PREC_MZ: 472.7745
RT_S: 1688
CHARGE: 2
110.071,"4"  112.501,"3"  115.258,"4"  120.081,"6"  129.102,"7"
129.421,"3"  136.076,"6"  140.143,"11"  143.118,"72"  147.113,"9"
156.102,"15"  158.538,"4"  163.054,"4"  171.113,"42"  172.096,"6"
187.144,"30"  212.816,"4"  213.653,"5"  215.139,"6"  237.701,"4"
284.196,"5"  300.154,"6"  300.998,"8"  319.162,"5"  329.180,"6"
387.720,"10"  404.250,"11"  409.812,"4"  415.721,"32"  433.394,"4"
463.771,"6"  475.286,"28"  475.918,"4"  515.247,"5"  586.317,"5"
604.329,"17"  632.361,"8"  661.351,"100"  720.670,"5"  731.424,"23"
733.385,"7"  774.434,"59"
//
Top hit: GILGEAGK[Lactyl]K (prob. 0.90)
Mods: lactylation on K8
Calculated mass: 943.5338 Da
Mass error: +0.6 ppm
Explained intensity: 64%
Cleavages seen: 6 of 8
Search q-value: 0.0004
Fragment assignments: 129.10 [y1-H2O+] | 143.12 [a2+] | 147.11 [y1+] | 171.11 [b2+] | 284.20 [b3+] | 300.15 [internal-LGE] | 329.18 [internal-AGK[Lactyl]] | 387.72 [y7++] | 404.25 [y3+] | 463.77 [prec-H2O++] | 475.29 [y4+] | 586.32 [y5-H2O+] | 604.33 [y5+] | 661.35 [y6+] | 774.43 [y7+]

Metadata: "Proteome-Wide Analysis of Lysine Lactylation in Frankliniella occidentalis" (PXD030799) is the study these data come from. Organism of origin: Frankliniella sp. BIOUG14947-G11. Recorded for this sample: material: whole insect; extract: anti-lactyllysine immunoaffinity enrichment. Digestion: trypsin. The spectra come from Q Exactive HF, and fragmentation was by HCD.